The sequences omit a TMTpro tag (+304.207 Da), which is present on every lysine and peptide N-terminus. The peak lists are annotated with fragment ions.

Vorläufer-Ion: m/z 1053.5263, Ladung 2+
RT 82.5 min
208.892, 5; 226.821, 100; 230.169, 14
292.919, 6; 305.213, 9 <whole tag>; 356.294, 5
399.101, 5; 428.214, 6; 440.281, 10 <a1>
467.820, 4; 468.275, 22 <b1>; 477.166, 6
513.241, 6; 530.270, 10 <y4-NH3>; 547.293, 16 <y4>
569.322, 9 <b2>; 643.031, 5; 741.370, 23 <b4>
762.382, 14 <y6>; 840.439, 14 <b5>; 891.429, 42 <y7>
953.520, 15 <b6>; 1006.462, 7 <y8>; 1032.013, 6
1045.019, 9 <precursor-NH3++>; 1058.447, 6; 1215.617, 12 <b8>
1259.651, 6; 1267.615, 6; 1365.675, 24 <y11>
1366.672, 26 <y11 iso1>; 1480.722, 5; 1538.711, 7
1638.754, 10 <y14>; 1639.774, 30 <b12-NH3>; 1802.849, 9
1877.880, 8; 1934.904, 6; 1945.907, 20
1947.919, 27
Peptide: YTGDVLFDETNPFQR - 99%
PTMs: only the fixed ones; Precursor mass error: -0.5 ppm; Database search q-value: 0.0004; From protein: S-adenosylmethionine decarboxylase proenzyme (speE, Q6MHD4); Species: Bdellovibrio bacteriovorus

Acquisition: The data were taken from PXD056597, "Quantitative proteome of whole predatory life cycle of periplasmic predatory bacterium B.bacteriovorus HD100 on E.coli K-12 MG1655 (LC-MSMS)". Sample source (organism): Bdellovibrio bacteriovorus HD100. Enzyme used for proteolysis: trypsin. The mass spectrometer was Orbitrap Fusion Lumos.